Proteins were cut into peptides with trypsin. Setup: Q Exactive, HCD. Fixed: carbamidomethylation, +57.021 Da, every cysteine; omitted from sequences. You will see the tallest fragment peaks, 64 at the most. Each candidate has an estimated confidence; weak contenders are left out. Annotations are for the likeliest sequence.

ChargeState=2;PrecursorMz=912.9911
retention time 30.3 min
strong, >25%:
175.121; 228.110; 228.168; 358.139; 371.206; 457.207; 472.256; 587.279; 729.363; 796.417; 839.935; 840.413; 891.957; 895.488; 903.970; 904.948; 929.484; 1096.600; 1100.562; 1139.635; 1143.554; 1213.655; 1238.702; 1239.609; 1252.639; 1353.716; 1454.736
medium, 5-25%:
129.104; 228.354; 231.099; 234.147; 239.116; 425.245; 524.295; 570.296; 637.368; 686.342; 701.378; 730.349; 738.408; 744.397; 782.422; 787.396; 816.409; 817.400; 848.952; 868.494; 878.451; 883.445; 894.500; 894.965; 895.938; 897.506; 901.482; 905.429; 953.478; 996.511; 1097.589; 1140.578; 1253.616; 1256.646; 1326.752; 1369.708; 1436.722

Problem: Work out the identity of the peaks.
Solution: 129.104 = y1-H2O+, 234.147 = y2+, 371.206 = y3+, 425.245 = internal PLVD, 472.256 = y4+, 587.279 = y5+, 686.342 = y6+, 729.363 = b6+, 782.422 = y7-NH3+, 787.396 = b14-H2O++, 796.417 = b14++, 816.409 = b7+, 839.935 = b15++, 901.482 = a8+, 903.970 = precursor-H2O++, 929.484 = b8+, 1096.600 = y10+, 1139.635 = b10+, 1238.702 = b11+, 1353.716 = b12+, 1436.722 = b13-H2O+, 1454.736 = b13+

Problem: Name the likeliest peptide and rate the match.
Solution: RETNLDSLPLVDTHSK
Match probability: 0.99
Alternative assignments: none

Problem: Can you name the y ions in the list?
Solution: y2, y3, y4, y5, y6 and y10.